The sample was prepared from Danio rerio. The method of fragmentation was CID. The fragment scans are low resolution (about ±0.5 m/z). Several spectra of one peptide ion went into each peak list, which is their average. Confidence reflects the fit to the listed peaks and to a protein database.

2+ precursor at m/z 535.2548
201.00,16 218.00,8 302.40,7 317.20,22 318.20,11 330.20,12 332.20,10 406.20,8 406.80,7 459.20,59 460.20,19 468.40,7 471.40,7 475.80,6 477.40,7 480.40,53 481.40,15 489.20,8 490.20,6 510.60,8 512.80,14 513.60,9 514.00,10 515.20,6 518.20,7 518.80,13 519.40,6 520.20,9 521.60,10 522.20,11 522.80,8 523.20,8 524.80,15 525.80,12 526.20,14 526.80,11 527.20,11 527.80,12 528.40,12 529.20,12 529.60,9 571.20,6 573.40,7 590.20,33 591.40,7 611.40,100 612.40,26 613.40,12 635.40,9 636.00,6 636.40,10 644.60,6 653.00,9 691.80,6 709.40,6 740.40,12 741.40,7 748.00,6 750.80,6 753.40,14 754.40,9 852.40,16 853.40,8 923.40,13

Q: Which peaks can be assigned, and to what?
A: y(3) at 317.20, b(3) at 330.20, y(7) 2+ at 406.20, b(4) at 459.20, b(4) M+1 at 460.20, y(4) at 480.40, y(4) M+1 at 481.40, parent-H2O 2+ at 526.20, b(5) at 590.20, y(5) at 611.40, y(5) M+1 at 612.40, y(6) at 740.40, y(6) M+1 at 741.40, b(6) at 753.40, b(6) M+1 at 754.40, b(7) at 852.40, b(7) M+1 at 853.40, b(8) at 923.40

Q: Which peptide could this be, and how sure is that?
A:
1) Q[Gln->pyro-Glu]FAEMYVAK, 99%

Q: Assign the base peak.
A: m/z 611.40 is labelled y(5), which refers to the last 5 residues (MYVAK), charge 1+.